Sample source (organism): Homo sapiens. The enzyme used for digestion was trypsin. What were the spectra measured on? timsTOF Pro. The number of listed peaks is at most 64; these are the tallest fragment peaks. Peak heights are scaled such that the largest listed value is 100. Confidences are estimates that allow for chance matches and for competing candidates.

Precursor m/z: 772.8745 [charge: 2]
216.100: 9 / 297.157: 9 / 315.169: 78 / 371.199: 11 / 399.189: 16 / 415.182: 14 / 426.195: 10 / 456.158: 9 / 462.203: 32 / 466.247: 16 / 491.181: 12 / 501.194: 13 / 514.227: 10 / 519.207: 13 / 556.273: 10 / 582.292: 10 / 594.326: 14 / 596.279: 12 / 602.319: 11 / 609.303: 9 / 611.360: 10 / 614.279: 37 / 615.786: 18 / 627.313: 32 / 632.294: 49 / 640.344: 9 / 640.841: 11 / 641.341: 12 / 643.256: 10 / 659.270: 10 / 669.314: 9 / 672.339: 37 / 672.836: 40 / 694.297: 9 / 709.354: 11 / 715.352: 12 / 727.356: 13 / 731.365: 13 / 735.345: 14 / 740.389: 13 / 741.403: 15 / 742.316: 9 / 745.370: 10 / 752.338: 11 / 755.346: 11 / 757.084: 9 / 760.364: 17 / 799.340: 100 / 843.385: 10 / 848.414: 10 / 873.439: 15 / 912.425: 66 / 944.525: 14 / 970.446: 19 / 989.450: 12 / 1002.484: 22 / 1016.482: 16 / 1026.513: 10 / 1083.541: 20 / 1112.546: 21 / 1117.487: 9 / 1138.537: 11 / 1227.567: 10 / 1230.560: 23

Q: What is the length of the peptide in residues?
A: A total of 14 residues.

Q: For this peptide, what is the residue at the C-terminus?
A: The residue is glutamine (Q).

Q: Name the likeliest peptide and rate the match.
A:
* LEQGQAIDDLM[Oxidation]PAQ - confident

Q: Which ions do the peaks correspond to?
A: 297.157 -> y3-H2O, 315.169 -> y3, 371.199 -> b3, 415.182 -> int AIDD, 462.203 -> y4, 491.181 -> int DDLM[Oxidation], 556.273 -> b5, 609.303 -> b6-H2O, 627.313 -> b6, 740.389 -> b7, 970.446 -> b9, 989.450 -> y9, 1083.541 -> b10, 1230.560 -> b11

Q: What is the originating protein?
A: Creatine kinase B-type (CKB, P12277), residues 367 to 380.

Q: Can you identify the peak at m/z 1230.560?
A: At m/z 1230.560 the ion is b11, which denotes the first 11 residues (LEQGQAIDDLM), charge 1+.

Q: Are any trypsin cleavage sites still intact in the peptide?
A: No, none.

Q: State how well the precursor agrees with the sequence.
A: The calculated value is m/z 772.8667, and the resulting error is +10.1 ppm.